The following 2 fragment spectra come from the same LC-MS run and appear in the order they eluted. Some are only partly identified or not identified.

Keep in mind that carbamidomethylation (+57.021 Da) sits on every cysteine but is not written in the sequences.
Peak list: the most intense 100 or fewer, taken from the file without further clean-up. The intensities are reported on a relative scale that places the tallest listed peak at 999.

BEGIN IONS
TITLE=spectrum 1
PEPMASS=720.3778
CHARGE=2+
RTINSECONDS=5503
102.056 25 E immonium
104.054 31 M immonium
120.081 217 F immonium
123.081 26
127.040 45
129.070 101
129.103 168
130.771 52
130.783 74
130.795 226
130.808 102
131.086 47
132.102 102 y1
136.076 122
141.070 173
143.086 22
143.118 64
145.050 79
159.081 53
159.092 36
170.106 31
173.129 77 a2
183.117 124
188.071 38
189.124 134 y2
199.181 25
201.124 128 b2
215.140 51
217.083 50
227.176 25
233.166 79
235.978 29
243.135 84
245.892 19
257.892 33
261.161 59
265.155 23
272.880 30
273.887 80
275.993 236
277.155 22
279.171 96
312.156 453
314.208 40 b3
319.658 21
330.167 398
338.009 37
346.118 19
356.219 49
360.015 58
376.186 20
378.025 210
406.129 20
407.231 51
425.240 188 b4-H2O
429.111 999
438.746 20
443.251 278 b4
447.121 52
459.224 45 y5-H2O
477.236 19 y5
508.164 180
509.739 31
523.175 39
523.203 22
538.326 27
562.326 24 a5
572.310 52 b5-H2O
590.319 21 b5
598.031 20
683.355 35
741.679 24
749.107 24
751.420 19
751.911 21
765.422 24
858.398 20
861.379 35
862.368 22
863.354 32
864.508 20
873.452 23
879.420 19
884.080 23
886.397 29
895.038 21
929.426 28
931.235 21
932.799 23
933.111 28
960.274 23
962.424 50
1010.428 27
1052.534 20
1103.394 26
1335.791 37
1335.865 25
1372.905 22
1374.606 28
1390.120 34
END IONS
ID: SLLEFLM(ox)ISNSGL
Reliability: 85%
Chemical formula: C64H106N14O21S
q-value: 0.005
Protein's organism: Homo sapiens
Order not fixed by the main ion series: S1-L2, L6-I8, S9-S11

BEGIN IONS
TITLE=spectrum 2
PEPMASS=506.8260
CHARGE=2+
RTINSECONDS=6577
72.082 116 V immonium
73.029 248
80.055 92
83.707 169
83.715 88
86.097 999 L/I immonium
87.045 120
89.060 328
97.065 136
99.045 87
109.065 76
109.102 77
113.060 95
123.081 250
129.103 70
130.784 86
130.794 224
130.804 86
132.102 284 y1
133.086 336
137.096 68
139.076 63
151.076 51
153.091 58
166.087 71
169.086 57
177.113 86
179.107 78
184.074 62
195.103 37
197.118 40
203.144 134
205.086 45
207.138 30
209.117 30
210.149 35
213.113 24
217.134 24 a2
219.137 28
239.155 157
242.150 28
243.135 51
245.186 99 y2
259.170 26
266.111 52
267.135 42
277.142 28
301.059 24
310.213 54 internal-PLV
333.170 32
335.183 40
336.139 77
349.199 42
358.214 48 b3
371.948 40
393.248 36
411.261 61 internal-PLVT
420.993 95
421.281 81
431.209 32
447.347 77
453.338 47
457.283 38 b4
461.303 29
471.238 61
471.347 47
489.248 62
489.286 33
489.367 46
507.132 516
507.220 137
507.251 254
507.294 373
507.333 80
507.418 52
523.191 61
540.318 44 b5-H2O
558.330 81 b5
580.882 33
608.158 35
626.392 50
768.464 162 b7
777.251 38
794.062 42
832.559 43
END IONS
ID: FPLVTPLLL
Reliability: 75%

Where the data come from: The sample was obtained from Homo sapiens. The sample: strain: Fibro-iPSC; material: cells; treatment: interferon gamma; dose: 40 ng/mL; time: 72 hours; extract: MHC class I immunoprecipitation (W6/32). There was no protease digestion in this experiment. Run on Q Exactive HF.